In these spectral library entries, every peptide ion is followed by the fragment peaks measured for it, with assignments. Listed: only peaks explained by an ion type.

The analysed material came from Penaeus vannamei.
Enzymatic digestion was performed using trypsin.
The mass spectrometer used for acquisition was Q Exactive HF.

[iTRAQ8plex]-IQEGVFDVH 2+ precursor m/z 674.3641
101.071	253 imm. Q
102.055	343 imm. E
110.071	3787 imm. H
129.102	216 internal GV-CO
156.077	10000 y1
157.097	473 internal GV
237.135	558 y2-H2O
255.145	2483 y2
263.103	461 internal FD
370.173	427 y3
390.299	403 a1
418.293	2737 b1
517.237	364 y4
546.353	996 b2
647.397	195 a3
732.419	1284 b4
803.495	447 a5
831.487	1277 b5
913.405	180 y8-NH3
978.552	315 b6
1093.579	2544 b7
1192.648	321 b8
Confidence: 99%

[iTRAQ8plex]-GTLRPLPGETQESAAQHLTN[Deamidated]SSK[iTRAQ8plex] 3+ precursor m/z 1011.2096
110.071	4833 imm. H
223.155	1269 internal HL-CO
251.149	2166 internal HL
266.124	490 internal QH
305.209	1273 whole tag
337.160	483 internal AQH
362.230	970 b1
451.315	2239 y1
467.224	679 internal HLTN[Deamidated]
537.297	469 y7-H2O++
538.349	1943 y2
546.302	2264 y7++
601.327	484 y8-H2O++
601.822	518 y8-NH3++
613.362	489 b9++
625.380	10000 y3
663.887	497 b10++
681.369	520 y10++
715.436	527 b4-NH3
724.885	700 y11++
727.914	1234 b11++
732.463	1566 b4
740.406	5054 y4
792.436	3069 b12++
823.445	916 y5-H2O
826.945	1653 b13-H2O++
835.951	3028 b13++
841.454	8673 y5
862.462	2017 b14-H2O++
871.473	3529 b14++
906.990	4671 b15++
914.601	784 a6
925.573	586 b6-NH3
942.602	1644 b6
954.542	4113 y6
962.513	572 b16-NH3++
971.021	6232 b16++
1005.208	2171 prec-H2O+++
1031.038	1154 b17-NH3++
1039.547	4059 b17++
1073.589	712 y7-H2O
1091.598	2687 y7
1096.093	2289 b18++
1137.618	822 b19-H2O++
1195.118	494 b20-H2O++
1195.628	789 b20-NH3++
1202.632	507 y8-NH3
1204.135	3285 b20++
1225.722	966 b9
1290.686	518 y9
1583.876	856 b12
1741.922	681 b14
1784.977	493 a15
1812.974	1016 b15
1913.025	521 a16
1941.034	1604 b16
Confidence: 99%

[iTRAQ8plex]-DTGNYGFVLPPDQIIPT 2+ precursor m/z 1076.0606
136.076	1555 imm. Y
199.107	537 y2-H2O
217.118	10000 y2
305.208	1508 whole tag
310.139	1716 internal PPD
330.203	662 y3
341.144	1353 internal PDQ
420.233	2517 b1
438.197	7378 internal PPDQ
454.227	581 internal PDQI
521.280	659 b2
551.278	6821 internal PPDQI
578.304	407 b3
664.365	5317 internal PPDQII
692.339	1541 b4
827.413	502 a5
855.407	1323 b5
880.478	1761 y8
912.424	1810 b6
1031.501	1204 a7
1042.482	351 b7-NH3
1059.496	3940 b7
1130.570	761 a8
1141.547	358 b8-NH3
1158.566	5767 b8
1243.648	583 a9
1254.626	465 b9-NH3
1271.650	6914 b9
Confidence: 99%

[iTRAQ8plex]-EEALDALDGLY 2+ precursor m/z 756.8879
102.055	1017 imm. E
136.075	5371 imm. Y
182.081	2998 y1
286.139	2571 internal LDG
295.165	1099 y2
300.155	2472 internal ALD
434.251	3682 b1
563.295	2751 b2
634.332	6450 b3
747.420	3708 b4
844.440	873 b5-H2O
862.441	9458 b5
933.483	10000 b6
1046.558	1628 b7
1161.581	1499 b8
1218.614	3953 b9
Confidence: 99%

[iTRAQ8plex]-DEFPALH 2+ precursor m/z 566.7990
102.055	248 imm. E
110.071	6099 imm. H
156.077	10000 y1
251.150	383 y2-H2O
269.160	1233 y2
419.239	339 y4-H2O
420.236	1971 b1
437.248	554 y4
521.282	500 a2
549.279	1873 b2
668.356	876 a3
695.355	264 y6-H2O
696.347	2935 b3
793.397	460 b4
836.441	862 a5
864.437	2124 b5
977.524	422 b6
Confidence: 98%

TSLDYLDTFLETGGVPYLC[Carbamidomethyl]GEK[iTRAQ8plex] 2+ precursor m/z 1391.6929
136.075	1713 imm. Y
173.128	427 internal SL-CO
189.087	1111 b2
201.124	527 internal SL
217.082	410 internal DT
229.118	677 internal LD
233.129	575 internal PY-CO
249.123	790 internal TF
249.159	715 internal YL-CO
251.102	1100 internal DY-CO
261.123	809 internal PY
277.154	727 internal YL
279.097	1553 internal DY
284.160	1132 b3-H2O
302.172	415 b3
305.210	1163 whole tag
316.149	1528 internal SLD
330.166	499 internal LDT
346.137	857 internal DTF-H2O
364.151	541 internal DTF
374.207	677 internal PYL
392.180	2460 internal LDY
399.186	1008 b4-H2O
417.197	3188 b4
451.316	5532 y1
479.212	561 internal SLDY
493.227	811 internal YLDT
507.209	680 internal DYLD
552.262	897 a5
562.252	1428 b5-H2O
580.258	1133 b5
580.358	583 y2
637.382	2991 y3
675.340	1006 b6-H2O
693.339	915 b6
720.303	1023 internal PYLC[Carbamidomethyl]GE
790.360	684 b7-H2O
797.411	2937 y4
808.375	549 b7
909.414	660 b8
910.496	2056 y5
1038.474	853 b9-H2O
1056.481	459 b9
1073.556	464 y6
1152.583	540 y7-H2O
1169.586	542 b10
1170.609	10000 y7
1269.677	463 y8
1326.696	742 y9
1383.718	1429 y10
1484.774	1181 y11
Confidence: 99%